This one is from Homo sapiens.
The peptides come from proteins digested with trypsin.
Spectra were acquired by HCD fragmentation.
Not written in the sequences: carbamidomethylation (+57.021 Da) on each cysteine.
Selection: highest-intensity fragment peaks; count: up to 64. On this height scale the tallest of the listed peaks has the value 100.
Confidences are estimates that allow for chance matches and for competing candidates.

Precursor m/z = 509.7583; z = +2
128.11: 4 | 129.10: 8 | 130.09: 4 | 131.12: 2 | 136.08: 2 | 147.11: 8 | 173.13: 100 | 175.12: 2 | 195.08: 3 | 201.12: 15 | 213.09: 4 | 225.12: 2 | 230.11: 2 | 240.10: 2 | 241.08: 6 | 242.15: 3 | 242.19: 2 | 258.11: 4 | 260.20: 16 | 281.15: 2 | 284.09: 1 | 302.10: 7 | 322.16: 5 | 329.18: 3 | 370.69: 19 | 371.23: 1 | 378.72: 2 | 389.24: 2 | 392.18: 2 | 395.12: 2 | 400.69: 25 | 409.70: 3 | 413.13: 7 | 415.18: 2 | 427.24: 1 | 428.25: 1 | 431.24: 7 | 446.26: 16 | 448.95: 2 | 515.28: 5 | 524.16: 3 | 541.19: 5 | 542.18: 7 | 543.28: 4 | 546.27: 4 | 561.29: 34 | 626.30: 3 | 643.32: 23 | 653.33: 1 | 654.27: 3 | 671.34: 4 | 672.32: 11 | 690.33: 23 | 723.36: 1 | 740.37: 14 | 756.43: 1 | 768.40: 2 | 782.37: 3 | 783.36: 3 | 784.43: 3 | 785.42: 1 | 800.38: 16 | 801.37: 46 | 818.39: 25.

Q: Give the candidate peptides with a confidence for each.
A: SIQEN[Deamidated]GELK
Match probability: 99%

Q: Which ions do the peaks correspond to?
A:
mz,ion
129.10,y(1)-H2O
130.09,y(1)-NH3
147.11,y(1)
173.13,a(2)
201.12,b(2)
230.11,internal QE-CO
240.10,internal QE-H2O
242.15,internal IQ
242.19,y(2)-H2O
258.11,internal QE
260.20,y(2)
281.15,y(5)^2
284.09,internal EN[Deamidated]G-H2O
302.10,internal EN[Deamidated]G
329.18,b(3)
371.23,y(3)-H2O
389.24,y(3)
400.69,y(7)-H2O^2
409.70,y(7)^2
415.18,internal N[Deamidated]GEL
428.25,y(4)-H2O
446.26,y(4)
543.28,y(5)-H2O
561.29,y(5)
672.32,y(6)-H2O
690.33,y(6)
800.38,y(7)-H2O
801.37,y(7)-NH3
818.39,y(7)

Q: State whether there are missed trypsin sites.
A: No.

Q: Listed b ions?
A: b2 and b3.

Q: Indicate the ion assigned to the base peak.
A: That peak, m/z 173.13, is a(2): the first 2 residues (SI), charge 1+, minus CO.